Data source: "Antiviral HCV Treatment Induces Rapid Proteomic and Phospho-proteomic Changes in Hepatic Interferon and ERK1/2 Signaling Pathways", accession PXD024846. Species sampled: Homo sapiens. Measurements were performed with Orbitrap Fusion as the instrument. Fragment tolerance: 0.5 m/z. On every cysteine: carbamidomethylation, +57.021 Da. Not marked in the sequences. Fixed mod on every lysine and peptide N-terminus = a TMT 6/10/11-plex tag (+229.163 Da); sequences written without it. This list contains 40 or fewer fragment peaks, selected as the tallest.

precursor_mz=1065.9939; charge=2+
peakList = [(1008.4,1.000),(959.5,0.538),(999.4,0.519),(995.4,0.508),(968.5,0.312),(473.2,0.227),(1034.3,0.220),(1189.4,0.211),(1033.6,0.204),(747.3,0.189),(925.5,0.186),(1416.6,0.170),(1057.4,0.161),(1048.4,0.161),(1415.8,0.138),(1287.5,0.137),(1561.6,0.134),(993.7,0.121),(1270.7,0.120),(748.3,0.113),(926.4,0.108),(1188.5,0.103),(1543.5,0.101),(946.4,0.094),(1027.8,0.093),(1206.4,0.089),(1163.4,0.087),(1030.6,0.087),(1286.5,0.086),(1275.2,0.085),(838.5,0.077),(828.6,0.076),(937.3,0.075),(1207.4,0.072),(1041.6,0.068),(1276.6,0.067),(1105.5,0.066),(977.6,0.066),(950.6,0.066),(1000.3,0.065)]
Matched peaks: no assignments
Putative IDs: no peptide assigned
Precursor neutral mass: 2129.973 Da